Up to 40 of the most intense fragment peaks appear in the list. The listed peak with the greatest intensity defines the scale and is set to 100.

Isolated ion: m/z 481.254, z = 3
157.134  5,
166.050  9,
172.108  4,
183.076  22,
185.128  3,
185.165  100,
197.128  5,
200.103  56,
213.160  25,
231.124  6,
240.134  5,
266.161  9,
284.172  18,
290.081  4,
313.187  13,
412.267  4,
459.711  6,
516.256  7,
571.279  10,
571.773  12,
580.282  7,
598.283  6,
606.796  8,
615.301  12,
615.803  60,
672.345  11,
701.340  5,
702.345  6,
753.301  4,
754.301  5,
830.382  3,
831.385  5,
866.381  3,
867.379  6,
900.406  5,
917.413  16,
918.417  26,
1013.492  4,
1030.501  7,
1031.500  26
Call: VIAQLSEC(+57.02)EKHK, 99%
Modifications: carbamidomethylation on C8; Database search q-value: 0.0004; From protein: DNA repair protein RAD50 (RAD50, Q92878); Protein positions: 983-994; Species: Homo sapiens; Order taken from the database: V1-I2, A3-L5, C8-E9, H11-K12
Labelled peaks: y2 +HK (284.172) | y3 +K (412.267) | y5 +C(+57.02)E (701.340) | y6 +E (830.382) | y7 +S (917.413) | y10++ +AQL (615.301) | b2 +VI (213.160) | y2-H2O (266.161) | b10-NH3++ (571.279) | a2 (185.165) | internal-IAQ (313.187)

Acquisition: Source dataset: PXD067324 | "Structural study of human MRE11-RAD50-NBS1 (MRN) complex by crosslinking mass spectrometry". Species of origin: Homo sapiens. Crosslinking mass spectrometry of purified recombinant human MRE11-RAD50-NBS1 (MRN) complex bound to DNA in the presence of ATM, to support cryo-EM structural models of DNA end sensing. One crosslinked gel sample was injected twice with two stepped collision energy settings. Proteins were subjected to digestion with trypsin. MS/MS acquired on Orbitrap Exploris 480. Peaks come from MaxQuant's processed lists, in which most multiply charged fragments are given as 1+.